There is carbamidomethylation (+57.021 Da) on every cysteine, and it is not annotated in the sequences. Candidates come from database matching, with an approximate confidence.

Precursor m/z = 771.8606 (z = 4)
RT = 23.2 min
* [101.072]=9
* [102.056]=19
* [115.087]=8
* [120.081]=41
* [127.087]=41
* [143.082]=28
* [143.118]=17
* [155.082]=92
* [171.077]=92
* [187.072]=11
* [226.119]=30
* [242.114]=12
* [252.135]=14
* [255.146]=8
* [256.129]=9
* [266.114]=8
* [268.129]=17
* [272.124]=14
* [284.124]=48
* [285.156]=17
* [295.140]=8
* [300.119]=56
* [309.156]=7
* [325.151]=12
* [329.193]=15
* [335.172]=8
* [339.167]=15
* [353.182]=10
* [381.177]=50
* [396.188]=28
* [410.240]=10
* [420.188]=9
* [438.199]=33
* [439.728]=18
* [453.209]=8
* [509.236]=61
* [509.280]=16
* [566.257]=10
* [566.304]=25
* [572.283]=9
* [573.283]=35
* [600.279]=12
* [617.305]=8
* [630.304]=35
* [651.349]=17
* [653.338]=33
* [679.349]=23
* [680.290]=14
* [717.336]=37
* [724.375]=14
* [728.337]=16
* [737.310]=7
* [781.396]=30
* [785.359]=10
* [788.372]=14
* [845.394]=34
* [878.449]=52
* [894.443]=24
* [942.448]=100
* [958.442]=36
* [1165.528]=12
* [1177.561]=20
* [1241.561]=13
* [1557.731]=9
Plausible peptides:
1. GLP[Oxidation]GPP[Oxidation]GAP[Oxidation]GPQGFQGPPGEP[Oxidation]GEPGASGP[Oxidation]MGPR	doubtful
2. GLP[Oxidation]GPP[Oxidation]GAPGPQGFQGPP[Oxidation]GEP[Oxidation]GEPGASGPM[Oxidation]GPR	doubtful
3. GLP[Oxidation]GPP[Oxidation]GAP[Oxidation]GPQGFQGPPGEPGEP[Oxidation]GASGPM[Oxidation]GPR	doubtful
4. GLP[Oxidation]GPP[Oxidation]GAP[Oxidation]GPQGFQGPPGEP[Oxidation]GEPGASGPM[Oxidation]GPR	doubtful
Assigned peaks, taking the likeliest candidate: {"329.193": "y3", "573.283": "y5", "630.304": "y6", "717.336": "y7", "788.372": "y8", "845.394": "y9", "942.448": "y10", "1241.561": "y13", "679.349": "b8", "255.146": "y2-NH3", "143.118": "a2", "651.349": "a8", "226.119": "int PGA", "242.114": "int P[Oxidation]GA", "252.135": "int GPP", "266.114": "int PGE-H2O", "268.129": "int P[Oxidation]GP", "284.124": "int PGE", "300.119": "int GEP[Oxidation]", "309.156": "int GPPG", "325.151": "int GPP[Oxidation]G", "339.167": "int PP[Oxidation]GA", "381.177": "int P[Oxidation]GPP[Oxidation]", "396.188": "int P[Oxidation]GPQ", "438.199": "int P[Oxidation]GPP[Oxidation]G", "453.209": "int P[Oxidation]GPQG", "509.236": "int P[Oxidation]GPP[Oxidation]GA", "600.279": "int P[Oxidation]GPQGF", "101.072": "immonium Q", "102.056": "immonium E", "120.081": "immonium F"}

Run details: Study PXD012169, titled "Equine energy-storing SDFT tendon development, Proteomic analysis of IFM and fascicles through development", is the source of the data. Sample from Equus caballus. Experimental condition: material: superficial digital flexor tendon fascicles; time: 1-2 years. Peptides were generated by digestion with trypsin. Run on Q Exactive.